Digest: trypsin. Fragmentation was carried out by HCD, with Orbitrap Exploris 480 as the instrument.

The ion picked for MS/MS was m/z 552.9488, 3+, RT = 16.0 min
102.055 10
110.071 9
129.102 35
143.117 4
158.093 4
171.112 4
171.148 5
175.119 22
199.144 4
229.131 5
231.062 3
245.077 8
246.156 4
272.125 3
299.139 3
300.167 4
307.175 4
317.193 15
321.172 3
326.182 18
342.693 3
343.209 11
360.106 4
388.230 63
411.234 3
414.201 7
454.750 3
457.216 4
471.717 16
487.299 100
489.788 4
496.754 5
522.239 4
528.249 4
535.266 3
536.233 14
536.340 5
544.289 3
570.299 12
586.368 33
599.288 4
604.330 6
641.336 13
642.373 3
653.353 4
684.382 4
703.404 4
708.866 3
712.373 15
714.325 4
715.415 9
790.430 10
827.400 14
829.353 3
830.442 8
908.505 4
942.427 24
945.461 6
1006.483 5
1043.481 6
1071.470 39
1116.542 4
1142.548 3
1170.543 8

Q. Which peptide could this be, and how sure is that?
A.
#1 LGRQDAADDEVVAAAR (confidence 0.99)

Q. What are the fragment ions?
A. E immonium = 102.055, a2 = 143.117, y1-NH3 = 158.093, b2 = 171.112, int VV-CO = 171.148, y1 = 175.119, int VV = 199.144, y2-NH3 = 229.131, int DD = 231.062, int DE = 245.077, y2 = 246.156, y3-NH3 = 300.167, y3 = 317.193, b6 2+ = 321.172, int DDE = 360.106, y4 = 388.230, b8 2+ = 414.201, int GRQD = 457.216, b9 2+ = 471.717, y5 = 487.299, y11-H2O 2+ = 535.266, b10 2+ = 536.233, b5 = 570.299, y6 = 586.368, b6 = 641.336, a7 = 684.382, b7 = 712.373, y7 = 715.415, b8 = 827.400, y8 = 830.442, b9 = 942.427, y9 = 945.461, a10 = 1043.481, b10 = 1071.470, a11 = 1142.548, b11 = 1170.543

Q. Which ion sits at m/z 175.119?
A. The m/z 175.119 peak is y1, meaning the last residue (R), charge 1+.

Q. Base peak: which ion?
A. Peak m/z 487.299 -> y5: the last 5 residues (VAAAR), charge 1+.

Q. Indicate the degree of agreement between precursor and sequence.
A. That is an error of +1.1 ppm, since the calculated m/z is 552.9482.